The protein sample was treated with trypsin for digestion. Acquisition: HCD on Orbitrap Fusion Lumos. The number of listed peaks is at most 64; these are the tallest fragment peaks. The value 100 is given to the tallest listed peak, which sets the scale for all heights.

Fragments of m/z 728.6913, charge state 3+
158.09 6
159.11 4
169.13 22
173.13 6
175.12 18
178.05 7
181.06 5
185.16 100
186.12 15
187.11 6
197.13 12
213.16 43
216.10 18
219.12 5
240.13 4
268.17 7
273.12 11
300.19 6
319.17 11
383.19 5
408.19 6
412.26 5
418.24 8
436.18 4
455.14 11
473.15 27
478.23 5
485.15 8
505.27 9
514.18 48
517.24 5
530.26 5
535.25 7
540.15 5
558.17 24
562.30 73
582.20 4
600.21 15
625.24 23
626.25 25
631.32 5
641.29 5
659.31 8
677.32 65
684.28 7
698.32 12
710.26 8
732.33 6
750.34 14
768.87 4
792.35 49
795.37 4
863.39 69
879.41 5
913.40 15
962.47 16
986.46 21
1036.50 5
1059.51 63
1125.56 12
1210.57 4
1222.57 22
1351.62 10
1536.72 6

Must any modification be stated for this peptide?
Yes. Reportable: deamidation on N15.

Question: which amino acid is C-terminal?
Arginine, i.e. R.

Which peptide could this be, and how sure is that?
IVSQGYGKEYPVADN(+0.98)GSVSGR
Reliability: 99%
Runners-up: none close

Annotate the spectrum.
158.09 [y1-NH3] | 159.11 [int. VS-CO] | 169.13 [int. PV-CO] | 175.12 [y1] | 185.16 [a2] | 186.12 [int. GK] | 187.11 [int. VS] | 197.13 [int. PV] | 213.16 [b2] | 216.10 [int. SQ] | 268.17 [int. PVA] | 273.12 [int. SQG] | 300.19 [b3] | 319.17 [y3] | 383.19 [int. PVAD] | 418.24 [y4] | 436.18 [int. SQGY] | 478.23 [int. YGKE] | 505.27 [y5] | 530.26 [y11++] | 562.30 [y6] | 659.31 [y7-H2O] | 677.32 [y7] | 768.87 [y15++] | 792.35 [y8] | 863.39 [y9] | 986.46 [y19++] | 1059.51 [y11] | 1125.56 [b10] | 1222.57 [y12] | 1351.62 [y13] | 1536.72 [y15]

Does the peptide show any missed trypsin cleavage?
After K8; 1 in total.

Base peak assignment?
Peak at m/z 185.16, assigned a2: the first 2 residues (IV), charge 1+, minus CO.